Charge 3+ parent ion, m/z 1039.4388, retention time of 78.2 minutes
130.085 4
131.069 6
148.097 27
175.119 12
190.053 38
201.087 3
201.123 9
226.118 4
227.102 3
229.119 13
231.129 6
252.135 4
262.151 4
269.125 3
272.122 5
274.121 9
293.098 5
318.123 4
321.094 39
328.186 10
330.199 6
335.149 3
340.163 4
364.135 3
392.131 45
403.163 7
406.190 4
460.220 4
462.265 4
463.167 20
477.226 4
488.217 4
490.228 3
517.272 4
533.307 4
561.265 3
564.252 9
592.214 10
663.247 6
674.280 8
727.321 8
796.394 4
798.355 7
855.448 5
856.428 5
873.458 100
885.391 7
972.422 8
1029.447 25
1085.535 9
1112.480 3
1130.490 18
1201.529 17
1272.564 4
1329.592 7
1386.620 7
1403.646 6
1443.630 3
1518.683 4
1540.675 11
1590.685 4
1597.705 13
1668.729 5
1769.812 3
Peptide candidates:
1. [Acetyl]-M[Oxidation]MAAEAGSEEGGPATAGPGGGAATGSSAYSAAC[Carbamidomethyl]R, 85%
2. [Acetyl]-MM[Oxidation]AAEAGSEEGGPATAGPGGGAATGSSAYSAAC[Carbamidomethyl]R, 15%
Localization is not certain.
Modified residues: acetylation on the N-terminus, oxidation on M1 and carbamidomethylation on C33 | Molecular formula: C123H194N38O51S3 | Precursor mass error: +0.9 ppm | Bond coverage: 26 of 33 | Organism: Mus musculus | Order taken from the database: G7-A14
What each peak is, taking the likeliest candidate: 175.119 y1; 190.053 b1; 201.087 internal AE; 226.118 internal GPA; 269.125 internal GPGG; 272.122 internal AAE; 274.121 y5-NH3(2+); 293.098 a2; 318.123 y2-NH3; 321.094 b2; 335.149 y2; 340.163 internal PGGGA; 364.135 a3; 392.131 b3; 403.163 internal MAAE; 406.190 y3; 463.167 b4; 477.226 y4; 564.252 y5; 592.214 b5; 663.247 b6; 727.321 y6; 798.355 y7; 885.391 y8; 972.422 y9; 1029.447 y10; 1112.480 y11-H2O; 1130.490 y11; 1201.529 y12; 1272.564 y13; 1329.592 y14; 1386.620 y15; 1443.630 y16; 1540.675 y17; 1597.705 y18; 1668.729 y19; 1769.812 y20

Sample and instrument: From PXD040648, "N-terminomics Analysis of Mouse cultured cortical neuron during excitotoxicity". The origin of the sample is Mus musculus. Recorded for this sample: strain: C57BL/6; material: primary cortical neurons (embryonic, 7 days in vitro); medium: neurobasal medium with B27; extract: N-terminal peptide enrichment (TAILS); fraction: fraction 1. The proteins underwent trypsin digestion. Mass spectrometer LTQ Orbitrap, fragmentation HCD.